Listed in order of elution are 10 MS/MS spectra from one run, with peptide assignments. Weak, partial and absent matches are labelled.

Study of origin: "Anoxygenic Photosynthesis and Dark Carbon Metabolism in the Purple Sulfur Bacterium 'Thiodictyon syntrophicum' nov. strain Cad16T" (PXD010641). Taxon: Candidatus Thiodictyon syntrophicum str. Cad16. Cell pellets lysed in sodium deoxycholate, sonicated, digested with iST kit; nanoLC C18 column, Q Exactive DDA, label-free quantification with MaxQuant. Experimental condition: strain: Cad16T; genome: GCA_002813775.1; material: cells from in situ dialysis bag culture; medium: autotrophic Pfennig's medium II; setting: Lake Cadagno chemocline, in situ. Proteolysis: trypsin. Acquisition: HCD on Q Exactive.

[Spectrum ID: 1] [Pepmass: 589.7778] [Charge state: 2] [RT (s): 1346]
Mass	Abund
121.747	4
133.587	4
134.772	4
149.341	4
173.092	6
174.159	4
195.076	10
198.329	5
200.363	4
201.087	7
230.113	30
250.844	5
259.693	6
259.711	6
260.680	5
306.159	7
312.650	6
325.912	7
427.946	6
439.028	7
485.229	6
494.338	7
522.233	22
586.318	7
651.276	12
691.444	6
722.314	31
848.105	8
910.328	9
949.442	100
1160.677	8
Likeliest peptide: TQGGIAESEMR
Estimated probability: 0.99
Lower-ranked matches: -
PTMs: none | Elemental formula: C46H79N15O19S | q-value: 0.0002
Peak labels: [(173.092, "internal AE-CO"), (201.087, "internal AE"), (230.113, "b2"), (306.159, "y2"), (522.233, "y4"), (651.276, "y5"), (722.314, "y6"), (949.442, "y9")]

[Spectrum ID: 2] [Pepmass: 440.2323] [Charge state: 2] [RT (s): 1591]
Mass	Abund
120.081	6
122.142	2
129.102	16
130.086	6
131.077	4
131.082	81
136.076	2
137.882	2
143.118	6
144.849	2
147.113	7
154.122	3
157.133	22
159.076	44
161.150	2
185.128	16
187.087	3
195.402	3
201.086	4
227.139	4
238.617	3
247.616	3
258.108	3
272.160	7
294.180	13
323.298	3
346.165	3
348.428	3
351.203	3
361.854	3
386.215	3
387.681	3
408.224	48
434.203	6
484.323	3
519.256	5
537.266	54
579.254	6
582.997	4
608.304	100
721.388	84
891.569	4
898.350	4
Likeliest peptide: SALAEGGFK
Estimated probability: 0.99
Lower-ranked matches: -
PTMs: none | Elemental formula: C39H62N10O13 | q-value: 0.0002
Peak labels: [(120.081, "F immonium"), (129.102, "y1-H2O"), (130.086, "y1-NH3"), (131.082, "a2"), (147.113, "y1"), (157.133, "internal AL-CO"), (159.076, "b2"), (185.128, "internal AL"), (201.086, "internal AE"), (258.108, "internal AEG"), (272.160, "b3"), (294.180, "y2"), (351.203, "y3"), (408.224, "y4"), (519.256, "y5-H2O"), (537.266, "y5"), (608.304, "y6"), (721.388, "y7")]

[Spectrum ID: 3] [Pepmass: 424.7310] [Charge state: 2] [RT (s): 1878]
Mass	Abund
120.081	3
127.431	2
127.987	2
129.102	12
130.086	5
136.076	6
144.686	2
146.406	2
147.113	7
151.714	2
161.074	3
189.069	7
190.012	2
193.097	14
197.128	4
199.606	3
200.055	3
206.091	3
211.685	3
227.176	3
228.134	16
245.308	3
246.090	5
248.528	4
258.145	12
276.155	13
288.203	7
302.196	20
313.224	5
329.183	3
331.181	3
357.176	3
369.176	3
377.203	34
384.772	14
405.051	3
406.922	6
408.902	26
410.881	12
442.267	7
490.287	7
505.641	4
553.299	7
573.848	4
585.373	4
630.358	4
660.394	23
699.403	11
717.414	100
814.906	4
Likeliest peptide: MGGLLTEK
Estimated probability: 0.99
Lower-ranked matches: -
PTMs: none | Elemental formula: C36H65N9O12S | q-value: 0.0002
Peak labels: [(129.102, "y1-H2O"), (130.086, "y1-NH3"), (147.113, "y1"), (161.074, "a2"), (189.069, "b2"), (227.176, "internal LL"), (228.134, "internal GGL"), (246.090, "b3"), (258.145, "y2-H2O"), (276.155, "y2"), (377.203, "y3"), (490.287, "y4"), (660.394, "y6"), (699.403, "y7-H2O"), (717.414, "y7")]

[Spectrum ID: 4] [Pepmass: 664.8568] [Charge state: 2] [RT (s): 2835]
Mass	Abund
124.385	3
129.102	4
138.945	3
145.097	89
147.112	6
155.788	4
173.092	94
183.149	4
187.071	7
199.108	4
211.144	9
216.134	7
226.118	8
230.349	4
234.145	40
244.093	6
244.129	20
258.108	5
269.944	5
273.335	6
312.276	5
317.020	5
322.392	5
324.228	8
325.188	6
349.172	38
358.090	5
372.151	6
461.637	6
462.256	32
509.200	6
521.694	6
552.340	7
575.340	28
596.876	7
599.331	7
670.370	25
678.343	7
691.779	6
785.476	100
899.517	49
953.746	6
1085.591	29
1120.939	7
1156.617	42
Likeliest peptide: TAAGENPLLIDSK
Estimated probability: 0.99
Lower-ranked matches: -
PTMs: none | Elemental formula: C57H97N15O21 | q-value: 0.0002
Peak labels: [(129.102, "y1-H2O"), (145.097, "a2"), (147.112, "y1"), (173.092, "b2"), (183.149, "internal PL-CO"), (187.071, "internal GE"), (211.144, "internal PL"), (216.134, "a3"), (226.118, "b3-H2O"), (234.145, "y2"), (244.093, "internal EN"), (244.129, "b3"), (258.108, "internal AGE"), (324.228, "internal PLL"), (325.188, "internal NPL"), (349.172, "y3"), (372.151, "internal AGEN"), (462.256, "y4"), (552.340, "internal PLLID"), (575.340, "y5"), (785.476, "y7"), (899.517, "y8"), (1085.591, "y10"), (1156.617, "y11")]

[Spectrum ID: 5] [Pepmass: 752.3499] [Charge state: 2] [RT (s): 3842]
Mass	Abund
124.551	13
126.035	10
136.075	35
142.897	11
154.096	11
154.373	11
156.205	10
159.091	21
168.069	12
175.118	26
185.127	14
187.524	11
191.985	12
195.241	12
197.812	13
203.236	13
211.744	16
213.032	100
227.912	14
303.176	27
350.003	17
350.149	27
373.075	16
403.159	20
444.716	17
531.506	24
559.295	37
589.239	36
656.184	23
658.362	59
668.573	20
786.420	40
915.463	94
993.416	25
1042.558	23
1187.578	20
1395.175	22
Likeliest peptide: (pyro)-QQYWEQVQQGAR
Estimated probability: 0.99
Lower-ranked matches: -
PTMs: cyclisation to pyroglutamate on the N-terminus | Elemental formula: C66H94N20O21 | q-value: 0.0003
Peak labels: [(136.075, "Y immonium"), (159.091, "W immonium"), (175.118, "y1"), (303.176, "y3"), (350.149, "internal YW"), (403.159, "b3"), (559.295, "y5"), (589.239, "b4"), (658.362, "y6"), (786.420, "y7"), (915.463, "y8")]

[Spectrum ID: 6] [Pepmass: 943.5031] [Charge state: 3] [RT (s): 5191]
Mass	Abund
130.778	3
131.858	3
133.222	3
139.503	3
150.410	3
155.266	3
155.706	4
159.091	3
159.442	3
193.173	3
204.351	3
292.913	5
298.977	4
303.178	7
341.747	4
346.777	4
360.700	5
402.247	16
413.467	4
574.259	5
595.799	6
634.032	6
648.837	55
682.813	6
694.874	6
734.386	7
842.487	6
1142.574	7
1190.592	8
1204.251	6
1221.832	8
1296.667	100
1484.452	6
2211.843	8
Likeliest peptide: GEPEHISAVSISVLLPGGQDNLNVVAGR
Estimated probability: 0.60
Lower-ranked matches: -
Peak labels: [(303.178, "y3"), (402.247, "y4"), (648.837, "y13(2+)"), (842.487, "y8"), (1296.667, "y13")]

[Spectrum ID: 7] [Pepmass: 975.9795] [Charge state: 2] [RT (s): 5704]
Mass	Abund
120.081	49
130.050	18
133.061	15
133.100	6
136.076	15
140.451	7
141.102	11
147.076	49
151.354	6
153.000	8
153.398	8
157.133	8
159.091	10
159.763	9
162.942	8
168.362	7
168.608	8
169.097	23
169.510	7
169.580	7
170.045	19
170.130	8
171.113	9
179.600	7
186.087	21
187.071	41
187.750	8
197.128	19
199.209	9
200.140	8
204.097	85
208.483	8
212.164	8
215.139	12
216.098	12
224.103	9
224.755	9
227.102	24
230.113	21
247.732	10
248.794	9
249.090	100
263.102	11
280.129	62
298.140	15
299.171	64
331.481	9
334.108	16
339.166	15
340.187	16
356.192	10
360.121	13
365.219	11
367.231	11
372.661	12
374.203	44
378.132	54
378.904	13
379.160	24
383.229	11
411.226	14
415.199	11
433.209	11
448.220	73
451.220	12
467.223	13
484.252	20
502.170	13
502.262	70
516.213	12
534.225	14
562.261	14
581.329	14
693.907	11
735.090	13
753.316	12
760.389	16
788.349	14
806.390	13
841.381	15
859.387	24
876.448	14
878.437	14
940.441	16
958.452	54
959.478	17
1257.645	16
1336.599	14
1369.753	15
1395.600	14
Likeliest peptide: M(ox)TEPEIAAVSQYIQGLGQ
Estimated probability: 0.99
Lower-ranked matches: -
PTMs: oxidation on M1 | Elemental formula: C84H135N21O30S | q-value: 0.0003
Peak labels: [(130.050, "y1-NH3"), (136.076, "Y immonium"), (147.076, "y1"), (186.087, "y2-H2O"), (187.071, "y2-NH3"), (204.097, "y2"), (249.090, "b2"), (299.171, "y3-H2O"), (340.187, "internal PEI"), (356.192, "y4-H2O"), (360.121, "b3-H2O"), (374.203, "y4"), (378.132, "b3"), (379.160, "internal SQY"), (411.226, "internal PEIA"), (502.262, "y5"), (581.329, "internal PEIAAV"), (788.349, "b7"), (841.381, "b8-H2O"), (859.387, "b8"), (940.441, "b9-H2O"), (958.452, "b9"), (1336.599, "b12")]

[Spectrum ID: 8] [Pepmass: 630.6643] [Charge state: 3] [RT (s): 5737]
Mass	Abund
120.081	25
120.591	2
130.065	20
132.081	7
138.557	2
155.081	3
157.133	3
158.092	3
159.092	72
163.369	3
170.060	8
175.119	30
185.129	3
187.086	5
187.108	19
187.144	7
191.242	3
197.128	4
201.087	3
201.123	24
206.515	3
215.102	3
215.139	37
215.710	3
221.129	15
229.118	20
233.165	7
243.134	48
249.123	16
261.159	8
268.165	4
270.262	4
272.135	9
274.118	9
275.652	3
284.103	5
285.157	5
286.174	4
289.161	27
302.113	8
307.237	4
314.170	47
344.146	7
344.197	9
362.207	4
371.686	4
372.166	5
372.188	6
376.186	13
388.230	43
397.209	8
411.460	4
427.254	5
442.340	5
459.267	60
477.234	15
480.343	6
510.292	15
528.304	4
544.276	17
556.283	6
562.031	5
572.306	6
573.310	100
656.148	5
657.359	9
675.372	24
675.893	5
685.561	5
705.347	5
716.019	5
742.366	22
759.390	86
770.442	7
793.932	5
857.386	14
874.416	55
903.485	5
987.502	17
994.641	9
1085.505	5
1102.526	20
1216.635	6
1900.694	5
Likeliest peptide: LEALTFLDLDWNAVNR
Estimated probability: 0.99
Lower-ranked matches: -
PTMs: none | Elemental formula: C86H132N22O26 | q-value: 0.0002
Peak labels: [(120.081, "F immonium"), (157.133, "internal AL-CO"), (158.092, "y1-NH3"), (159.092, "W immonium"), (175.119, "y1"), (185.129, "internal AL"), (201.087, "internal EA"), (201.123, "internal LD-CO"), (215.139, "a2"), (221.129, "internal TF-CO"), (229.118, "internal LD"), (233.165, "internal FL-CO"), (243.134, "b2"), (249.123, "internal TF"), (261.159, "internal FL"), (272.135, "y2-NH3"), (274.118, "internal DW-CO"), (285.157, "internal NAV"), (286.174, "a3"), (289.161, "y2"), (302.113, "internal DW"), (314.170, "b3"), (344.146, "internal DLD"), (344.197, "internal LTF-H2O"), (362.207, "internal LTF"), (371.686, "y6-NH3(2+)"), (372.166, "internal WNA"), (376.186, "internal FLD"), (388.230, "y3"), (427.254, "b4"), (459.267, "y4"), (477.234, "internal TFLD"), (510.292, "b5-H2O"), (528.304, "b5"), (556.283, "y5-NH3"), (573.310, "y5"), (657.359, "b6-H2O"), (675.372, "b6"), (742.366, "y6-NH3"), (759.390, "y6"), (770.442, "b7-H2O"), (857.386, "y7-NH3"), (874.416, "y7"), (903.485, "b8"), (987.502, "y8"), (1085.505, "y9-NH3"), (1102.526, "y9")]

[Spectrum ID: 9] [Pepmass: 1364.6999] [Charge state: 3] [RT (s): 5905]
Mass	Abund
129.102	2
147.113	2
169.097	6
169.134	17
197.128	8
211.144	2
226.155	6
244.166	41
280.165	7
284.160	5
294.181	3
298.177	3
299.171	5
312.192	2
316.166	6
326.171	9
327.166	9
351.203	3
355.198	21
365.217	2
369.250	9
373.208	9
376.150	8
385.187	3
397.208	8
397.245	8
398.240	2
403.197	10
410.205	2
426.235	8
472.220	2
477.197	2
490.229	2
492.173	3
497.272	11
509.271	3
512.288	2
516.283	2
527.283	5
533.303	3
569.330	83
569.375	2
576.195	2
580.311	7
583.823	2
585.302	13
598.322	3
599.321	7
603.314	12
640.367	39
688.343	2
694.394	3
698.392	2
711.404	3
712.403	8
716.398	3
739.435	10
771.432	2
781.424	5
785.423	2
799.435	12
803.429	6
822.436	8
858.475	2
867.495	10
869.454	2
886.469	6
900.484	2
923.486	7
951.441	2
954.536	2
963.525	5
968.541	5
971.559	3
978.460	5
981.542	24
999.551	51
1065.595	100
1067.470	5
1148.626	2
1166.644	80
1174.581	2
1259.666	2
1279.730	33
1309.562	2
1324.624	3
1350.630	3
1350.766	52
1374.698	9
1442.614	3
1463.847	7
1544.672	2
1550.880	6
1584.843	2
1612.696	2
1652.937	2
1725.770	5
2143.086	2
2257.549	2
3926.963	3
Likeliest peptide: LSPVPAFSSLPYDPLTTYFDNDTSIAITPTGAVAPVEPK
Estimated probability: 0.99
Lower-ranked matches: -
PTMs: none | Elemental formula: C189H287N41O60 | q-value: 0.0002
Peak labels: [(129.102, "y1-H2O"), (147.113, "y1"), (169.097, "internal PA"), (169.134, "internal PV-CO"), (197.128, "internal PV"), (211.144, "internal LP"), (226.155, "y2-H2O"), (244.166, "y2"), (280.165, "b3-H2O"), (284.160, "internal SPV"), (294.181, "internal PVP"), (298.177, "b3"), (299.171, "internal GAVA"), (312.192, "internal PLT"), (316.166, "internal PAF"), (326.171, "internal DPL"), (327.166, "internal PTGA"), (355.198, "y3-H2O"), (365.217, "internal PVPA"), (369.250, "a4"), (373.208, "y3"), (376.150, "internal PYD"), (397.208, "internal APVE"), (397.245, "b4"), (403.197, "internal PAFS"), (426.235, "internal PTGAV"), (490.229, "internal PAFSS"), (492.173, "internal FDND"), (497.272, "internal PTGAVA"), (512.288, "internal PVPAF"), (533.303, "y11(2+)"), (569.330, "y5"), (583.823, "y12(2+)"), (599.321, "internal PVPAFS"), (603.314, "internal PAFSSL"), (640.367, "y6"), (694.394, "b7-H2O"), (712.403, "b7"), (739.435, "y7"), (781.424, "b8-H2O"), (799.435, "b8"), (858.475, "a9"), (867.495, "y9"), (886.469, "b9"), (968.541, "y10"), (971.559, "a10"), (981.542, "b10-H2O"), (999.551, "b10"), (1065.595, "y11"), (1148.626, "y12-H2O"), (1166.644, "y12"), (1259.666, "b12"), (1279.730, "y13"), (1350.766, "y14"), (1374.698, "b13"), (1463.847, "y15"), (1550.880, "y16"), (1584.843, "b15"), (2143.086, "y21")]

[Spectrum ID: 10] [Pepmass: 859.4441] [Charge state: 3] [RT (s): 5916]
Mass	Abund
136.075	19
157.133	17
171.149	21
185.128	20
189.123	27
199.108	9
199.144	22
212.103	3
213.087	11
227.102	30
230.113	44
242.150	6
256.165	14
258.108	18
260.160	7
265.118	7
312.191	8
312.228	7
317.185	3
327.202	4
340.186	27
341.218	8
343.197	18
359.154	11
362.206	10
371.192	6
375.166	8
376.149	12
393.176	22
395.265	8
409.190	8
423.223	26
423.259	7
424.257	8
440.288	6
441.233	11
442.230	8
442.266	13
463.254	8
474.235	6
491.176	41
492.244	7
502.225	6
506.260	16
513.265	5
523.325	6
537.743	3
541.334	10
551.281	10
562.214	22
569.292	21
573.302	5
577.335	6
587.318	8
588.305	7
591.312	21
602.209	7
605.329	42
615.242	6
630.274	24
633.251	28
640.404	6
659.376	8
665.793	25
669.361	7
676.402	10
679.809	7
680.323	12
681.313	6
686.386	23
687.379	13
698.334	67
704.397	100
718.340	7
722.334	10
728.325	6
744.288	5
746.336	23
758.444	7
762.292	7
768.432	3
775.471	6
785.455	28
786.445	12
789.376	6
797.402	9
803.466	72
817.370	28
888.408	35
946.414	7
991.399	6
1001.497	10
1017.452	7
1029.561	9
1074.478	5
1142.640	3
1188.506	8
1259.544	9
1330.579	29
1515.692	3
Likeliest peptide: VVYTQLVPEITQEPDYDAALAALG
Estimated probability: 0.90
Lower-ranked matches: -
PTMs: none | Elemental formula: C117H182N26O39 | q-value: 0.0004
Peak labels: [(136.075, "Y immonium"), (171.149, "a2"), (189.123, "y2"), (199.144, "b2"), (242.150, "y3-H2O"), (256.165, "internal AAL"), (258.108, "internal DAA"), (260.160, "y3"), (327.202, "internal AALA"), (340.186, "internal PEI"), (341.218, "internal QLV"), (343.197, "internal TQL"), (359.154, "internal TQE"), (362.206, "b3"), (371.192, "internal DAAL"), (375.166, "internal YTQ-H2O"), (376.149, "internal PDY"), (393.176, "internal YTQ"), (441.233, "internal PEIT"), (442.266, "internal TQLV"), (463.254, "b4"), (491.176, "internal PDYD"), (492.244, "internal VYTQ"), (506.260, "internal YTQL"), (562.214, "internal PDYDA"), (569.292, "internal PEITQ"), (573.302, "b5-H2O"), (591.312, "b5"), (633.251, "internal PDYDAA"), (676.402, "a6"), (686.386, "b6-H2O"), (698.334, "internal PEITQE"), (704.397, "b6"), (775.471, "a7"), (785.455, "b7-H2O"), (786.445, "b7-NH3"), (803.466, "b7"), (1029.561, "b9"), (1142.640, "b10")]